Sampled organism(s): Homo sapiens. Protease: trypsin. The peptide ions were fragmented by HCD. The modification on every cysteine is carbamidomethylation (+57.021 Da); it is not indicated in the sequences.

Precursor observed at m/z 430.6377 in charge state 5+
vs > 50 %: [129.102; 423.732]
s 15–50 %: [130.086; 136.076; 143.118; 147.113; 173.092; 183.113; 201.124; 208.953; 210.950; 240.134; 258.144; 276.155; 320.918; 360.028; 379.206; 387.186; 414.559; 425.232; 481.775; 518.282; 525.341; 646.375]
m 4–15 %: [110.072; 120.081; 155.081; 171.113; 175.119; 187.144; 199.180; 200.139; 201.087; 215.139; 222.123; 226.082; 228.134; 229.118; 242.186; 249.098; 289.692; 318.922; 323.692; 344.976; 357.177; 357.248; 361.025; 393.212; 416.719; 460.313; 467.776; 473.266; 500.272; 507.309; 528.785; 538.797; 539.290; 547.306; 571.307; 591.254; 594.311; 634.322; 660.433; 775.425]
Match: LKQHVENLNQVAEKLEEK (confidence 99%)
Modified residues: none
Monoisotopic mass: 2148.1539 Da
Error: -0.8 ppm
Matched intensity: 49%
Bond coverage: 11 of 17
Source protein: Coiled-coil domain-containing protein 68 (CCDC68, Q9H2F9)
Position in protein: 167-184
Species: Homo sapiens
Precursor neutral mass: 2148.152 Da
Peak labels: Imm-H 110.072 | y1-H2O 129.102 | y1-NH3 130.086 | y1 147.113 | b2 242.186 | y2-H2O 258.144 | y2 276.155 | y5(2+) 323.692 | internal-ENL 357.177 | y6-H2O(2+) 379.206 | y3-H2O 387.186 | b7-NH3(2+) 416.719 | y7(2+) 423.732 | b7(2+) 425.232 | y8(2+) 473.266 | b8(2+) 481.775 | y4-H2O 500.272 | y4 518.282 | y9-NH3(2+) 528.785 | b9(2+) 538.797 | y10(2+) 594.311 | y5 646.375 | y6 775.425